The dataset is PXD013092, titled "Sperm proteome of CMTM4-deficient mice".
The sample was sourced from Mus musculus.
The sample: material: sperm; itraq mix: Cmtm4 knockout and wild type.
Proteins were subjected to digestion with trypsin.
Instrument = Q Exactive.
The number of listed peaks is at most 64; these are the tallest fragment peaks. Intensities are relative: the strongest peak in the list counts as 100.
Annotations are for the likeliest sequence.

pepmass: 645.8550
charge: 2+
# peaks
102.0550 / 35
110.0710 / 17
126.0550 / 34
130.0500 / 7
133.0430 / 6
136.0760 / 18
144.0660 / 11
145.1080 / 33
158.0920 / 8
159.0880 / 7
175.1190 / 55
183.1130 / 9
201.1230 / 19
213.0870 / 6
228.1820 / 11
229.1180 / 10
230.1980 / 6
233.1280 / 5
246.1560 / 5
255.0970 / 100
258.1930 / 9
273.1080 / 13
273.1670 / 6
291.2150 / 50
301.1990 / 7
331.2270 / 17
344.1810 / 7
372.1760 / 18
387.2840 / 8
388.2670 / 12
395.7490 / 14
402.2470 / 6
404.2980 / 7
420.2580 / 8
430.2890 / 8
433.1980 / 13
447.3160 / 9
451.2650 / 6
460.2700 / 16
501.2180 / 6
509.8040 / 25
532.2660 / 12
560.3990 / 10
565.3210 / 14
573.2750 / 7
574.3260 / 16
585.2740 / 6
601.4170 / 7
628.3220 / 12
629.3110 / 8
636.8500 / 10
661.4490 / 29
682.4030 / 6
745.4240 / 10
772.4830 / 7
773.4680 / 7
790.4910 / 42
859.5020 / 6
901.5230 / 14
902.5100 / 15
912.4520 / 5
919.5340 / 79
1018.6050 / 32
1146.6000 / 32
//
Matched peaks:
y1+: 175.1190
y2+: 447.3160
y3+: 560.3990
y4+: 661.4490
y4++: 331.2270
y5+: 790.4910
y5++: 395.7490
y6+: 919.5340
y6++: 460.2700
y7+: 1018.6050
y7++: 509.8040
y8++: 574.3260
b1+: 144.0660
b2+: 273.1080
b3+: 372.1760
b4+: 501.2180
y1-NH3+: 158.0920
y2-NH3+: 430.2890
y5-H2O+: 772.4830
y5-NH3+: 773.4680
y6-H2O+: 901.5230
y6-NH3+: 902.5100
y6-H2O++: 451.2650
y8-H2O++: 565.3210
b2-H2O+: 255.0970
a3+: 344.1810
prec-H2O++: 636.8500
internal-EV-CO: 201.1230
internal-EV: 229.1180
immonium E: 102.0550
intact tag: 145.1080
Top hit: (+42.01)-TEVEETLK(+144.10)R
Chance of being right: 99%
Lower-ranked matches: none close
Mods: acetylation on the N-terminus and an iTRAQ 4-plex tag on K8
Calculated monoisotopic mass: 1289.6949 Da
Mass error: +0.4 ppm
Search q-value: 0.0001
Source protein: Dynein light chain roadblock-type 2 (Dynlrb2, Q9DAJ5)
Observed mass: 1289.695 Da